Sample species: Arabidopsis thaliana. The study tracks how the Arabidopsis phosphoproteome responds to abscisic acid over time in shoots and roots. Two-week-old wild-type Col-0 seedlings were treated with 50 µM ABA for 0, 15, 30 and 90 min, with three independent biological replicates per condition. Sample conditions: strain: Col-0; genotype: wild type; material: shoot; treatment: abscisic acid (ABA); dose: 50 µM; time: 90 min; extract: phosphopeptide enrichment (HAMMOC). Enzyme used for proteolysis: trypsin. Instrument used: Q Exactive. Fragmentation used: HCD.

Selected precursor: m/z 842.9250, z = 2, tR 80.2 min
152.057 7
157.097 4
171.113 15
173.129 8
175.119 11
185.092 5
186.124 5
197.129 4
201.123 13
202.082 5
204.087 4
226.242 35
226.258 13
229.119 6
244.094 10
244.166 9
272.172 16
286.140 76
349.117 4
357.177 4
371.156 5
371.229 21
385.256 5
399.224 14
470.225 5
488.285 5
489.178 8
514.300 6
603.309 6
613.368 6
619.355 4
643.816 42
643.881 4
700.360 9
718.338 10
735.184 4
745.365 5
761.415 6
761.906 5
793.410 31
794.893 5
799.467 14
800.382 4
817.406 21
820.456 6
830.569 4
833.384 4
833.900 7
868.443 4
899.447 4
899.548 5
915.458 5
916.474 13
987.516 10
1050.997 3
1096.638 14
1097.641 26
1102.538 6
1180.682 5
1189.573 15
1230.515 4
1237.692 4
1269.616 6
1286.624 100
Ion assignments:
y4	488.29
y5 +D	603.31
y6 +D	718.34
y7 +V	817.41
y8 +V	916.47
y9 +A	987.52
y10 +D	1102.54
y11 +S	1189.57
y12 +P	1286.62
y12 2+	643.82
y13 2+ +L	700.36
b2 +GI	171.11
b3 +D	286.14
b4 +L	399.22
b9	868.44
y7-NH3	800.38
y8-NH3	899.45
a4	371.23
internal PS-CO	157.10
internal PS	185.09
internal ID-CO	201.12
internal ID	229.12
internal PSDA	371.16
internal PSDAV	470.23
Peptide call: GIDLPSDAVVDDNNIK (confidence 99%)
Molecular formula: C71H117N19O28
Calculated mass: 1683.8315 Da
Backbone bonds with an ion: 11 of 15
Source protein: Phosphoglycerate mutase-like protein 1 (At5g64460, Q9FGF0)
Protein positions: 265-280
Organism: Arabidopsis thaliana
Neutral mass: 1683.835 Da